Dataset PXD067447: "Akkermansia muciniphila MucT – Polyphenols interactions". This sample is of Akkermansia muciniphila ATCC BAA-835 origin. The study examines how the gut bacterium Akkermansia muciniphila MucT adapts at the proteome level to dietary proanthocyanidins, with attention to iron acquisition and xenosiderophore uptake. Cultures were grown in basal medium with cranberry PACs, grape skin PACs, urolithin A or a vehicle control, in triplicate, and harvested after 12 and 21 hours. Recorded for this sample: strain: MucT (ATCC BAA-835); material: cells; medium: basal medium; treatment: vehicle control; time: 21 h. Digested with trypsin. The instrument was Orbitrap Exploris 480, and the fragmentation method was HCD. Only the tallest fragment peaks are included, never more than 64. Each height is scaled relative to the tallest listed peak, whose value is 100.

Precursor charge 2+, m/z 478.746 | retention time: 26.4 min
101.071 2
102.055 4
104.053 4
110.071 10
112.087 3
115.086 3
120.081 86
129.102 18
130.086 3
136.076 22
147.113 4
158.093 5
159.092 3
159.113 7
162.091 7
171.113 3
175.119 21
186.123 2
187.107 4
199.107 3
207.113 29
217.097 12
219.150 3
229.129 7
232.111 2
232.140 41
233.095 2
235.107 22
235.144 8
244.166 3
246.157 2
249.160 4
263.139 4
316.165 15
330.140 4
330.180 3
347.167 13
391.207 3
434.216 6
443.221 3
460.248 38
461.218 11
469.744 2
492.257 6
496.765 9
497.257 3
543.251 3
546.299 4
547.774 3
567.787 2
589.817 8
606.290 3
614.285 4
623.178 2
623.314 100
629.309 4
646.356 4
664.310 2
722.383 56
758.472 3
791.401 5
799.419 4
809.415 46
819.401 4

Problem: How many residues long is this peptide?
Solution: A total of 8 residues.

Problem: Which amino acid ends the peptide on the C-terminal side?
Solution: Arginine, i.e. R.

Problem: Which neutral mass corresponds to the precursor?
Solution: 955.477 Da. Working: subtract the proton mass 1.00728 from the m/z, then multiply by 2.

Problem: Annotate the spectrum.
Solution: 175.119 [y1+], 232.140 [y2+], 347.167 [y3+], 460.248 [y4+], 623.314 [y5+], 722.383 [y6+], 809.415 [y7+], 235.107 [b2+], 158.093 [y1-NH3+], 330.140 [y3-NH3+], 443.221 [y4-NH3+], 606.290 [y5-NH3+], 791.401 [y7-H2O+], 217.097 [b2-H2O+], 316.165 [b3-H2O+], 207.113 [a2+], 469.744 [parent-H2O++], 159.113 [internal SV-CO], 187.107 [internal SV], 235.144 [internal VY-CO], 263.139 [internal VY], 112.087 [immonium R-NH3], 120.081 [immonium F], 136.076 [immonium Y]

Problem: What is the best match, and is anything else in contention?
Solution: {"FSVYLDGR": "firm"}

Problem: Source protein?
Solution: Glycosyl hydrolase family 98 putative carbohydrate binding module (Amuc_1438, B2UKY7), residues 581 to 588.

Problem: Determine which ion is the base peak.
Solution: m/z 623.314 is assigned as y5+, that is, the last 5 residues (YLDGR), charge 1+.